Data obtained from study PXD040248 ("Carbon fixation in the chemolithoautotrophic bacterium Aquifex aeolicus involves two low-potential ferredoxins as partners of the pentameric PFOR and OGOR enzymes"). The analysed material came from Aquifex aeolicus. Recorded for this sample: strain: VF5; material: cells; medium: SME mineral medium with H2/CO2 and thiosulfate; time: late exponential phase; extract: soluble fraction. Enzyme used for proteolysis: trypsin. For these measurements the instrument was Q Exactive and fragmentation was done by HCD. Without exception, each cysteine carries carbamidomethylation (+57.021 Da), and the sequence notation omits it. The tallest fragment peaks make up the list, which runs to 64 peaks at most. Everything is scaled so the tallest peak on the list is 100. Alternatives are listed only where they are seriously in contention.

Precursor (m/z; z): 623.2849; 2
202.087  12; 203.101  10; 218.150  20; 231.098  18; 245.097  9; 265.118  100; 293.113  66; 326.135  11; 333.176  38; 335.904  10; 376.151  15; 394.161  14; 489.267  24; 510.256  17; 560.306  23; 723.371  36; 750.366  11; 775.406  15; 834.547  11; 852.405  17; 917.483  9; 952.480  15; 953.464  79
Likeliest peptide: YETEYAGVN(deam)AK - almost certain
Modified residues: deamidation on N9
Explained intensity: 80%
Backbone bonds with an ion: 7 of 10
Residues the ladder does not order: Y1-E2, G7-V8, A10-K11
Peak labels:
* 218.150 = y2
* 333.176 = y3
* 489.267 = y5
* 560.306 = y6
* 723.371 = y7
* 852.405 = y8
* 953.464 = y9
* 293.113 = b2
* 394.161 = b3
* 376.151 = b3-H2O
* 265.118 = a2
* 203.101 = internal-ET-CO
* 231.098 = internal-ET